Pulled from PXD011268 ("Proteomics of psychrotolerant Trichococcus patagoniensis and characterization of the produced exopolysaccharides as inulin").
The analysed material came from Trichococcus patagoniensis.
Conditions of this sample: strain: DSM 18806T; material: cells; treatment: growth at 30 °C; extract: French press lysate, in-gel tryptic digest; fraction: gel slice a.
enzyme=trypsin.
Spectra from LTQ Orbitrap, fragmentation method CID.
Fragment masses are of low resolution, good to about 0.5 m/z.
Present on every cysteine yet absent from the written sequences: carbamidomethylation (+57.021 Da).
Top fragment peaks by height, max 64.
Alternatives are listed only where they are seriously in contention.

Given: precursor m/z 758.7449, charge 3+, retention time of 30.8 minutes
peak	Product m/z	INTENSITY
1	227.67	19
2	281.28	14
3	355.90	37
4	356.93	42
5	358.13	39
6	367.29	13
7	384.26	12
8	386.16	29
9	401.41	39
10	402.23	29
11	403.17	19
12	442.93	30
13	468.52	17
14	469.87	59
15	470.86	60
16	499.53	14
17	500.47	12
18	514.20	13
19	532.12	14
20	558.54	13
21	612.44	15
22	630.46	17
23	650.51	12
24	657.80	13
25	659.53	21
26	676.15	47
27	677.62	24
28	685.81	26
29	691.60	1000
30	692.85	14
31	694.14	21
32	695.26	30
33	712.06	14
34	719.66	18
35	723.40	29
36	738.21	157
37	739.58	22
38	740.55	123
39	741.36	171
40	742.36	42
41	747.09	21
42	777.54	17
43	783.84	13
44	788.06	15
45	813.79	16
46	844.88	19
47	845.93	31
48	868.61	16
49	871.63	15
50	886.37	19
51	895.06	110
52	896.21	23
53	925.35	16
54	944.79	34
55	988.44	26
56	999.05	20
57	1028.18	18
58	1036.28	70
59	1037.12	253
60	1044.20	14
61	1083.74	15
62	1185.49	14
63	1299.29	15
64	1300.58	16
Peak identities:
  659.53 y6
  895.06 y16^2
  944.79 y17^2
  691.60 y19^3
  740.55 y7-18
  741.36 y7-17
  742.36 y7-17 iso1
Peptide call: TTPSVVS[+27.9949]FKNGEIQVGEVAKR
Probability: 80%
Runners-up: anything else (20%)